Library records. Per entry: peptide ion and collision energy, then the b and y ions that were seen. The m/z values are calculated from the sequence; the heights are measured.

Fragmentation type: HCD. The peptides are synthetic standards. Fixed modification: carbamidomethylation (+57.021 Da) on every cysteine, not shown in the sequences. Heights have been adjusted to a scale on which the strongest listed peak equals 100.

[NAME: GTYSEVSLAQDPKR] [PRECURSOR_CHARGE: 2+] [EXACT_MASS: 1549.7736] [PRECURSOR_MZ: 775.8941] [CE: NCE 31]
productMz = 914.505; intensity = 100; annotation = y8,
productMz = 400.267; intensity = 66; annotation = y3,
productMz = 714.389; intensity = 53; annotation = y6,
productMz = 1013.574; intensity = 51; annotation = y9,
productMz = 827.473; intensity = 29; annotation = y7,
productMz = 1229.648; intensity = 22; annotation = y11,
productMz = 643.352; intensity = 20; annotation = y5,
productMz = 1142.616; intensity = 19; annotation = y10,
productMz = 175.119; intensity = 12; annotation = y1,
productMz = 515.294; intensity = 12; annotation = y4,
productMz = 615.328; intensity = 12; annotation = y11^2,
productMz = 696.859; intensity = 12; annotation = y12^2,
productMz = 538.214; intensity = 9; annotation = b5,
productMz = 409.172; intensity = 6; annotation = b4,
productMz = 507.291; intensity = 5; annotation = y9^2,
productMz = 637.283; intensity = 5; annotation = b6,
productMz = 159.076; intensity = 4; annotation = b2,
productMz = 322.140; intensity = 3; annotation = b3,
productMz = 571.812; intensity = 3; annotation = y10^2,
productMz = 724.315; intensity = 3; annotation = b7,
productMz = 1392.712; intensity = 3; annotation = y12,
productMz = 457.756; intensity = 2; annotation = y8^2,
productMz = 837.399; intensity = 2; annotation = b8,
productMz = 908.436; intensity = 2; annotation = b9,
productMz = 747.383; intensity = 1; annotation = y13^2,
productMz = 1151.521; intensity = 1; annotation = b11

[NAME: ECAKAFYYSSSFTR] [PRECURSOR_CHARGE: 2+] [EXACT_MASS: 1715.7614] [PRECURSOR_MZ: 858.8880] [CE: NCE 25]
productMz = 1157.526; intensity = 100; annotation = y9,
productMz = 1228.563; intensity = 85; annotation = y10,
productMz = 1010.458; intensity = 56; annotation = y8,
productMz = 847.394; intensity = 48; annotation = y7,
productMz = 560.250; intensity = 37; annotation = b5,
productMz = 678.833; intensity = 33; annotation = y11^2,
productMz = 290.081; intensity = 29; annotation = b2,
productMz = 714.351; intensity = 27; annotation = y12^2,
productMz = 684.331; intensity = 25; annotation = y6,
productMz = 794.367; intensity = 23; annotation = y13^2,
productMz = 361.118; intensity = 21; annotation = b3,
productMz = 489.213; intensity = 21; annotation = b4,
productMz = 707.318; intensity = 21; annotation = b6,
productMz = 1356.658; intensity = 21; annotation = y11,
productMz = 1427.695; intensity = 16; annotation = y12,
productMz = 510.267; intensity = 14; annotation = y4,
productMz = 870.381; intensity = 10; annotation = b7,
productMz = 175.119; intensity = 9; annotation = y1,
productMz = 597.299; intensity = 9; annotation = y5

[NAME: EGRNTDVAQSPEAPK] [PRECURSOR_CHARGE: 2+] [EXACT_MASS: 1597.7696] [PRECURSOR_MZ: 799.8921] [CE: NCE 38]
productMz = 244.166; intensity = 100; annotation = y2,
productMz = 673.290; intensity = 39; annotation = b6,
productMz = 1284.582; intensity = 37; annotation = b12,
productMz = 1058.486; intensity = 26; annotation = b10,
productMz = 315.203; intensity = 24; annotation = y3,
productMz = 971.454; intensity = 24; annotation = b9,
productMz = 147.113; intensity = 22; annotation = y1,
productMz = 843.396; intensity = 22; annotation = b8,
productMz = 541.298; intensity = 19; annotation = y5,
productMz = 772.358; intensity = 16; annotation = b7,
productMz = 1256.612; intensity = 16; annotation = y12,
productMz = 1355.619; intensity = 16; annotation = b13,
productMz = 628.330; intensity = 8; annotation = y6,
productMz = 926.494; intensity = 6; annotation = y9,
productMz = 486.231; intensity = 5; annotation = b9^2,
productMz = 827.426; intensity = 5; annotation = y8,
productMz = 343.172; intensity = 4; annotation = b3,
productMz = 529.747; intensity = 4; annotation = b10^2,
productMz = 422.201; intensity = 3; annotation = b8^2,
productMz = 457.215; intensity = 3; annotation = b4,
productMz = 735.371; intensity = 3; annotation = y14^2,
productMz = 1155.539; intensity = 3; annotation = b11,
productMz = 386.683; intensity = 2; annotation = b7^2,
productMz = 444.245; intensity = 1; annotation = y4